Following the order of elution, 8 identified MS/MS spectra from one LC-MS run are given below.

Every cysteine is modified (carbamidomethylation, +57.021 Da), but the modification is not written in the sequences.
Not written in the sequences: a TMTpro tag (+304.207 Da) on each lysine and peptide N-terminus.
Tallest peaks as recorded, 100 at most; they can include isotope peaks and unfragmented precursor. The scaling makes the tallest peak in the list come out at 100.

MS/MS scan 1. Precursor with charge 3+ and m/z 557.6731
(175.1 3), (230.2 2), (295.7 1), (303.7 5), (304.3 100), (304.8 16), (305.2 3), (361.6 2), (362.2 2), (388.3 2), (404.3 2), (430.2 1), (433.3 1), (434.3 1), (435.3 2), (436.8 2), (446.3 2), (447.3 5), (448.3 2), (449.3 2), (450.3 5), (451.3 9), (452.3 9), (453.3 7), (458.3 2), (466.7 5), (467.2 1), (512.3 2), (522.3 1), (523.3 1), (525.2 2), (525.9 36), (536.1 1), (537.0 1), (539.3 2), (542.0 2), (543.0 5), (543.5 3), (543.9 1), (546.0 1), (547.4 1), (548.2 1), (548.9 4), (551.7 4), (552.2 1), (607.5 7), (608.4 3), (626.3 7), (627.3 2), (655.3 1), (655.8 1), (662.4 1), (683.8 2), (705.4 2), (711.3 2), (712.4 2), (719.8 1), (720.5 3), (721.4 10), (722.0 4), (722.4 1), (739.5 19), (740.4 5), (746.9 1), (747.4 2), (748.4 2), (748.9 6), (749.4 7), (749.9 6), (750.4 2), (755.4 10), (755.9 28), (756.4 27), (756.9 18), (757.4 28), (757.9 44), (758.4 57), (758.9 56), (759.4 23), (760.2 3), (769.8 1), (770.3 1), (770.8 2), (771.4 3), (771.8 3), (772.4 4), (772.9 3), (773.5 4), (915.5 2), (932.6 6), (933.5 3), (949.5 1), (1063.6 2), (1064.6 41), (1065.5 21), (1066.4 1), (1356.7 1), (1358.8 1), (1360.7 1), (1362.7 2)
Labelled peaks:
- 175.1: y1
- 607.5: y2
- 304.3: y2++
- 932.6: y5
- 362.2: b1
- 525.2: b2
- 626.3: b3
- 739.5: b4
- 1064.6: b7
- 748.9: b8++
- 721.4: b4-H2O
- 627.3: b3 isotope
- 740.4: b4 isotope
- 933.5: y5 isotope
- 1065.5: b7 isotope
Rank 1: GYTIPLDKR, probability 99%
Share of listed intensity explained: 31%
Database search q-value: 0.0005
Taxon: Homo sapiens

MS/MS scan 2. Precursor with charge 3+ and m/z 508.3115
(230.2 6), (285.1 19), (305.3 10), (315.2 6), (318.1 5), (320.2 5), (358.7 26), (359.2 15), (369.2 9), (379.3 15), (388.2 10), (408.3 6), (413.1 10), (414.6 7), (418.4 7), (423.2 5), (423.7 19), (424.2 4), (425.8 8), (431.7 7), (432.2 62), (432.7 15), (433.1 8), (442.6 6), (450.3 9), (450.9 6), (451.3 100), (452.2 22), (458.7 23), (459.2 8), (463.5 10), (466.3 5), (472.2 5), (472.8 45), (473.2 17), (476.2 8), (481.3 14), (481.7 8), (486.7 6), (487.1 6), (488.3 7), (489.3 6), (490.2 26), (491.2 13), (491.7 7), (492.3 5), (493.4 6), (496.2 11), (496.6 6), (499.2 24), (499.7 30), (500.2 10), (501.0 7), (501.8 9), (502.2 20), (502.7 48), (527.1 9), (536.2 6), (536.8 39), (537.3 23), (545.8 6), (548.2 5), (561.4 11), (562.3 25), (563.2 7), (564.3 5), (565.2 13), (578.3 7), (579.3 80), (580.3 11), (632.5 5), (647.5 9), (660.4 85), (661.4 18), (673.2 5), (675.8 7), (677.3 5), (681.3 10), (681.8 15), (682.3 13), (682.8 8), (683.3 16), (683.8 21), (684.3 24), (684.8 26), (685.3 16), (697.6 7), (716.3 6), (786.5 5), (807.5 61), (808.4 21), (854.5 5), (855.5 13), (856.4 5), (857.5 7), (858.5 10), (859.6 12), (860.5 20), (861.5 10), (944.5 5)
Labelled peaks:
- 451.3: y1
- 579.3: y2
- 716.3: y3
- 432.2: y4++
- 418.4: b1
- 660.4: b3
- 807.5: b4
- 944.5: b5
- 472.8: b5++
- 536.8: b6++
- 561.4: y2-H2O
- 562.3: y2-NH3
- 632.5: a3
- 502.7: p-H2O+++
- 452.2: y1 isotope
- 563.2: y2-NH3 isotope
- 580.3: y2 isotope
- 661.4: b3 isotope
- 808.4: b4 isotope
Rank 1: ILEFHQK, probability 98%
Share of listed intensity explained: 43%
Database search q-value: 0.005
Taxon: Homo sapiens

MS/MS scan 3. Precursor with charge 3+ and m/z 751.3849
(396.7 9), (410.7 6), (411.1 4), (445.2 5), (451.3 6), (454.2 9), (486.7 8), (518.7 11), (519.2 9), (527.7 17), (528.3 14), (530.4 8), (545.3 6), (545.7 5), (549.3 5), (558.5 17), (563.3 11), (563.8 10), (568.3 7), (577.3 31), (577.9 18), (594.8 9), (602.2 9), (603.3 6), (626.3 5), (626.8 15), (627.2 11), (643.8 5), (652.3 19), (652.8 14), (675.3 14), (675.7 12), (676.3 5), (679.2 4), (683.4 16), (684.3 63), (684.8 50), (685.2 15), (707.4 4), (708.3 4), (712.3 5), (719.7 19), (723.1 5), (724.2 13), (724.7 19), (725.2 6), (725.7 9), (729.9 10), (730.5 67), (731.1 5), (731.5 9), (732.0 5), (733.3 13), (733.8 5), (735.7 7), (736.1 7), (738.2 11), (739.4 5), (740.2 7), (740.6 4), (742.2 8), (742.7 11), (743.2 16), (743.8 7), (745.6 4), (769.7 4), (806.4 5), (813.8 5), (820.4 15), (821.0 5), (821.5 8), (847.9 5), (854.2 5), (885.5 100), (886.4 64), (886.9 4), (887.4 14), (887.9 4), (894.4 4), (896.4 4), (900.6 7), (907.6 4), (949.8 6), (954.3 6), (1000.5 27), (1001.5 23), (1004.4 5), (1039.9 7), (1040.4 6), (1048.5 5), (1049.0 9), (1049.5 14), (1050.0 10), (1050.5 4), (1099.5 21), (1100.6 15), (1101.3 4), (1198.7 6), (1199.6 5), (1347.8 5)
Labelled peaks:
- 545.3: y5
- 602.2: y6
- 885.5: y8
- 1000.5: y9
- 1099.5: y10
- 1198.7: y11
- 683.4: b4
- 820.4: b5
- 410.7: b5++
- 907.6: b6
- 454.2: b6++
- 527.7: b7++
- 577.3: b8++
- 626.8: b9++
- 684.3: b10++
- 733.3: b11++
- 675.3: b10-H2O++
- 886.4: y8 isotope
- 1100.6: y10 isotope
Rank 1: ASYGHSM[+15.9949]VVDPWGTVVAR, probability 99%
Share of listed intensity explained: 37%
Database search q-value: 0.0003
Taxon: Homo sapiens

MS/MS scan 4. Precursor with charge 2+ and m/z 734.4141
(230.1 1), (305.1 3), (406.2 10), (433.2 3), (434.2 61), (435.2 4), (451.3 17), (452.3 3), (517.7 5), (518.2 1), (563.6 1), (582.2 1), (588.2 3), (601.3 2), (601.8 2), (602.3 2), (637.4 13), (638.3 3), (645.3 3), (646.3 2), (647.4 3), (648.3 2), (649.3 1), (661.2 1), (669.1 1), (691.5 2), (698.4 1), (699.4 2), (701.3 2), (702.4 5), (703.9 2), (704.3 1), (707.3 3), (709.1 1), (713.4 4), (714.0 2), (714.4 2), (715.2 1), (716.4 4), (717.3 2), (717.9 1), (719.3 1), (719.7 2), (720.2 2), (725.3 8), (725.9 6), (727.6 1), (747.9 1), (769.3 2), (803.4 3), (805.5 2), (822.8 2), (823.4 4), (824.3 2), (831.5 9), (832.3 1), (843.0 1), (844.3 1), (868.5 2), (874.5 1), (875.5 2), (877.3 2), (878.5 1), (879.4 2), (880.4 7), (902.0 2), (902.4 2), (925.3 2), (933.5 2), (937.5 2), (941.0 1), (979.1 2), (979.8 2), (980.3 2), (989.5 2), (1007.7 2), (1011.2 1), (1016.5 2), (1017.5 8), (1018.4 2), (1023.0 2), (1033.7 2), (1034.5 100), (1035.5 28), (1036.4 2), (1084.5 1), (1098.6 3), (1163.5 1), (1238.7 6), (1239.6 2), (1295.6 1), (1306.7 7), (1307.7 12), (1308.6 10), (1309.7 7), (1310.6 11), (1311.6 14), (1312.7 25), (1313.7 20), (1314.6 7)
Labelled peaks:
- 451.3: y1
- 637.4: y2
- 823.4: y3
- 880.4: y4
- 937.5: y5
- 1034.5: y6
- 517.7: y6++
- 434.2: b1
- 588.2: b3
- 645.3: b4
- 831.5: b5
- 1017.5: b6
- 433.2: y1-H2O
- 406.2: a1
- 803.4: a5
- 435.2: b1 isotope
- 452.3: y1 isotope
- 638.3: y2 isotope
- 646.3: b4 isotope
- 824.3: y3 isotope
- 832.3: b5 isotope
- 1018.4: b6 isotope
- 1035.5: y6 isotope
Rank 1: EPGGWWK, probability 99%
Share of listed intensity explained: 54%
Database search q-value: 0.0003
Taxon: Homo sapiens

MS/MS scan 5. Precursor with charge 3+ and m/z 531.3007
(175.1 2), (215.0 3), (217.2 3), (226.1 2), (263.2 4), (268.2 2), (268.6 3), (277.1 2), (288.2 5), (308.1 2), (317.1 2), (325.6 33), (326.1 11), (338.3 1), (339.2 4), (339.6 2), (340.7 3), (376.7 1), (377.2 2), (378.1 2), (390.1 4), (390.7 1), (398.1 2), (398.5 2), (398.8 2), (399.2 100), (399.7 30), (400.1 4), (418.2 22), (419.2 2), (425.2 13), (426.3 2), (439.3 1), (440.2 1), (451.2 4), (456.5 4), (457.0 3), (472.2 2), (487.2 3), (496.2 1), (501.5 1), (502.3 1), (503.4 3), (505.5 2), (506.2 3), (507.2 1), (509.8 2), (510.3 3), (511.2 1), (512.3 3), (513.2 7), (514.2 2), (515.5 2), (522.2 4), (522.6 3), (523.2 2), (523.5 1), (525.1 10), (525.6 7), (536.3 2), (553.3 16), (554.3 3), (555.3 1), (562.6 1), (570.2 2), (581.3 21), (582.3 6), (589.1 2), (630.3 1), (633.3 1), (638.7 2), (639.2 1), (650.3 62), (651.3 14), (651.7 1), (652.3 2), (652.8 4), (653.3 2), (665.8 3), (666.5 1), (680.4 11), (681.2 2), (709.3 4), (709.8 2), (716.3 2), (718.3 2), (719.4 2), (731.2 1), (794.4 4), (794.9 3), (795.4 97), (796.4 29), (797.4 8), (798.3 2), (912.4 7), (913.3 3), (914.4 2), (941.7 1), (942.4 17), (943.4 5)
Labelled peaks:
- 175.1: y1
- 288.2: y2
- 425.2: y3
- 553.3: y4
- 650.3: y5
- 325.6: y5++
- 399.2: y6++
- 912.4: y7
- 506.2: y8++
- 418.2: b1
- 581.3: b2
- 680.4: b3
- 795.4: b4
- 942.4: b5
- 652.8: b8++
- 536.3: y4-NH3
- 419.2: b1 isotope
- 426.3: y3 isotope
- 554.3: y4 isotope
- 582.3: b2 isotope
- 651.3: y5 isotope
- 681.2: b3 isotope
- 796.4: b4 isotope
- 913.3: y7 isotope
- 943.4: b5 isotope
Rank 1: LYVDFPQHLR, probability 99%
Share of listed intensity explained: 68%
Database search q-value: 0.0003
Taxon: Homo sapiens

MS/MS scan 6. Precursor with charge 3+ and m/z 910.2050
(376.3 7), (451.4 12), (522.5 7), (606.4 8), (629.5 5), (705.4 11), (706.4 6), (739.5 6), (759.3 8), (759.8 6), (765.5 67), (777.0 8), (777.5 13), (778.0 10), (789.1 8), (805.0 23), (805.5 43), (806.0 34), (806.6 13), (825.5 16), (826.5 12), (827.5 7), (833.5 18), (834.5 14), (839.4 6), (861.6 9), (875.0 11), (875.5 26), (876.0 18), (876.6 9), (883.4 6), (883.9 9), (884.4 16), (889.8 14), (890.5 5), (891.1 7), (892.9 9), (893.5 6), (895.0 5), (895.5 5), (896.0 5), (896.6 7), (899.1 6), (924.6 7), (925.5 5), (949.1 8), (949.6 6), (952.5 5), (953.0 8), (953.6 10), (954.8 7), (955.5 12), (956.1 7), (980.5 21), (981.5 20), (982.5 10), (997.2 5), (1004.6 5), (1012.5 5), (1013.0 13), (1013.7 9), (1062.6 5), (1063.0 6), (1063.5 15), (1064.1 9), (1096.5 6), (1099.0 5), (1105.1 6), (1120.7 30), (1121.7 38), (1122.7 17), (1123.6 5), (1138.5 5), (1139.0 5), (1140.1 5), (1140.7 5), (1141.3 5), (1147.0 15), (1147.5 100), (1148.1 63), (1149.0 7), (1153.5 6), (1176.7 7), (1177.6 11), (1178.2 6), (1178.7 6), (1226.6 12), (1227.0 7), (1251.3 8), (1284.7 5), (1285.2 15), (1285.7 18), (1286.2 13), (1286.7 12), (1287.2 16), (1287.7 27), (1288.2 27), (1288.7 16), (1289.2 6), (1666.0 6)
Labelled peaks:
- 451.4: y1
- 522.5: y2
- 825.5: y5
- 924.6: y6
- 1120.7: y8
- 777.0: y9++
- 875.5: y11++
- 949.1: y12++
- 1013.0: y13++
- 1177.6: y16++
- 376.3: b1
- 606.4: b3
- 705.4: b4
- 833.5: b5
- 980.5: b6
- 1176.7: b8
- 805.0: b9++
- 953.0: b12++
- 706.4: b4 isotope
- 925.5: y6 isotope
Rank 1: ATEVQFPVKPVVSSEAK, probability 90%
Share of listed intensity explained: 20%
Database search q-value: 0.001
Taxon: Homo sapiens

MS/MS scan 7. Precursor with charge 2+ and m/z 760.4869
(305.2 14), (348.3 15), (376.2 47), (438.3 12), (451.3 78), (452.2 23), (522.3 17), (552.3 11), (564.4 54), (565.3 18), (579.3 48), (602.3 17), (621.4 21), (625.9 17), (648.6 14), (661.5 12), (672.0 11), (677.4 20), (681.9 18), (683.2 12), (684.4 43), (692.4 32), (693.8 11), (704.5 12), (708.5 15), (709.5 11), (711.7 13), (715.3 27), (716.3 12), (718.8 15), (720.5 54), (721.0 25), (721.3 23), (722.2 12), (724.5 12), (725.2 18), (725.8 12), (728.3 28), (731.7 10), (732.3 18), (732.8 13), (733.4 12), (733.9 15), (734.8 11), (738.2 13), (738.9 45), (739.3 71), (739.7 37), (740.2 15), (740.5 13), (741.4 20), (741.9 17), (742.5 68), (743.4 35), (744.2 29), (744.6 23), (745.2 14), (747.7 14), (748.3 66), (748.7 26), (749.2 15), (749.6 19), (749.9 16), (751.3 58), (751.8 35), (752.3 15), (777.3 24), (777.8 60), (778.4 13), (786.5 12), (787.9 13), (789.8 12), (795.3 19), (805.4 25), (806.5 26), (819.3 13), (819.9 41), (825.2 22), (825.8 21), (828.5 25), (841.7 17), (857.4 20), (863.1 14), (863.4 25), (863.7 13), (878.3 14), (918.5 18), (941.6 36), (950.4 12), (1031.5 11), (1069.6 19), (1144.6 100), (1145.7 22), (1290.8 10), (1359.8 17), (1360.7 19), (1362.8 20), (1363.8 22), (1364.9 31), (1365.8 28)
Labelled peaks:
- 451.3: y1
- 522.3: y2
- 579.3: y3
- 692.4: y4
- 805.4: y5
- 918.5: y6
- 1144.6: y8
- 376.2: b1
- 602.3: b3
- 715.3: b4
- 828.5: b5
- 941.6: b6
- 1069.6: b8
- 348.3: a1
- 751.3: p-H2O++
- 452.2: y1 isotope
- 716.3: b4 isotope
- 1145.7: y8 isotope
Rank 1: APELLLGAK, probability 99%
Share of listed intensity explained: 26%
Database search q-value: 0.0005

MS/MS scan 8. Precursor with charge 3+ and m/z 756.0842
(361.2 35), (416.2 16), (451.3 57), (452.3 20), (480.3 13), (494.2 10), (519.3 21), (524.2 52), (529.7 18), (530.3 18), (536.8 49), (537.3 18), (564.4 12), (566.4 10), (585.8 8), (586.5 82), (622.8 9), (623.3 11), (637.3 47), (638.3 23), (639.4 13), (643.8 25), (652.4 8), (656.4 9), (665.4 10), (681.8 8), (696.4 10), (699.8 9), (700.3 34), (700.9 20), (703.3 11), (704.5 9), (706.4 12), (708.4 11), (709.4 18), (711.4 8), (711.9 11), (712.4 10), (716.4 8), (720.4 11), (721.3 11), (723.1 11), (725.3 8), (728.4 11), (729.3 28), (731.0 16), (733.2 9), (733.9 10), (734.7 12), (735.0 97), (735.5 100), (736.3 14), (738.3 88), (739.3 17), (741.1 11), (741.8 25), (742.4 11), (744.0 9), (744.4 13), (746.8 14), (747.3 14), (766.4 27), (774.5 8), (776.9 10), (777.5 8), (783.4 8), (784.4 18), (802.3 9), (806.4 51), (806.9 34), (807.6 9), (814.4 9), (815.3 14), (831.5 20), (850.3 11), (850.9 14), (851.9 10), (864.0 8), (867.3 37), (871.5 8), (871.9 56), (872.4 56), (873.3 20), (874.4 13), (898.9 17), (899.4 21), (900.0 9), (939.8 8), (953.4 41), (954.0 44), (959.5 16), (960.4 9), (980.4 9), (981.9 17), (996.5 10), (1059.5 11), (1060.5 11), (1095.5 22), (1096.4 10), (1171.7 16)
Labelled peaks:
- 361.2: y3
- 524.2: y4
- 637.3: y5
- 766.4: y6
- 867.3: y7
- 980.4: y8
- 1095.5: y9
- 831.5: b4
- 959.5: b5
- 1171.7: b7
- 700.3: b9++
- 872.4: b12++
- 954.0: b13++
- 806.4: b11-H2O++
- 638.3: y5 isotope
- 960.4: b5 isotope
- 1096.4: y9 isotope
Rank 1: LQWVQLVDLTEIYGER, probability 90%
Share of listed intensity explained: 25%
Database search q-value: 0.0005
Taxon: Homo sapiens

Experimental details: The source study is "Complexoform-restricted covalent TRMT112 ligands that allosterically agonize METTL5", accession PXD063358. Sampled organism(s): Homo sapiens. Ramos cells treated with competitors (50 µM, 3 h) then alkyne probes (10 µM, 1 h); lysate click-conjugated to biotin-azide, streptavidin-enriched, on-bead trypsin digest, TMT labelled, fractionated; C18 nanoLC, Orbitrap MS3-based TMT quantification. The sample: strain: Ramos; material: cells; extract: streptavidin enrichment of probe-labelled proteins (protein-directed ABPP); method: TMT multiplex, MS3, Orbitrap; multiplexed conditions: DMSO or competitors FWG-1A, FWG-1B, FWG-2A, FWG-2B (50 µM, 3 h) followed by alkyne probes FWG-3A, FWG-3B, FWG-4A, FWG-4B (10 µM, 1 h); fraction: 09. Digestion: trypsin. Which fragmentation method? CID. MS2 resolution: low (0.5 m/z tolerance).